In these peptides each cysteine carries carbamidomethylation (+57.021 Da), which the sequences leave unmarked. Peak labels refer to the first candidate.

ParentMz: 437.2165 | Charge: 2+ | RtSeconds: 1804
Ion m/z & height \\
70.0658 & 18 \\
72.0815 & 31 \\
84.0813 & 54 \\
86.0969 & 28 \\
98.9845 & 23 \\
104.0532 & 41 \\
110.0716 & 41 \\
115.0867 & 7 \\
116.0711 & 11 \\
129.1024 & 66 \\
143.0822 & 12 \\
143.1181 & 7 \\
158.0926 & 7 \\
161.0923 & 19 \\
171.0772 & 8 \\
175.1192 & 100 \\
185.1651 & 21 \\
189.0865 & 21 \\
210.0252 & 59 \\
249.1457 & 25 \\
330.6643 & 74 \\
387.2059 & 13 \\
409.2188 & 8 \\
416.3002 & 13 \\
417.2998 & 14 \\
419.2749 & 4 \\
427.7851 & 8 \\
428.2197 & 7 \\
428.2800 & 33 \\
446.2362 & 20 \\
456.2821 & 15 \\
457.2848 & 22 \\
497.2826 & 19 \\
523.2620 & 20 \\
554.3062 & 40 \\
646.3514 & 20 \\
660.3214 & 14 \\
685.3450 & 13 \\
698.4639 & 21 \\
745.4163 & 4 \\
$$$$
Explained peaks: [(70.0658, "immonium P"), (104.0532, "immonium M"), (158.0926, "y_1-NH3"), (161.0923, "a_2"), (171.0772, "b_2-H2O"), (175.1192, "y_1"), (189.0865, "b_2"), (249.1457, "y_4(2+)"), (497.2826, "y_4"), (554.3062, "y_5"), (685.3450, "y_6")]
Best hit: STMGPPQR
ID confidence: 99%
Modified residues: none
Formula: C35H60N12O12S
Calculated monoisotopic mass: 872.4174 Da
Intensity explained: 32%
Measured neutral mass: 872.418 Da

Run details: Source organism: Arabidopsis thaliana. The sample: strain: Col-0; material: flower buds. Proteolytic enzyme: trypsin. Instrument = Q Exactive.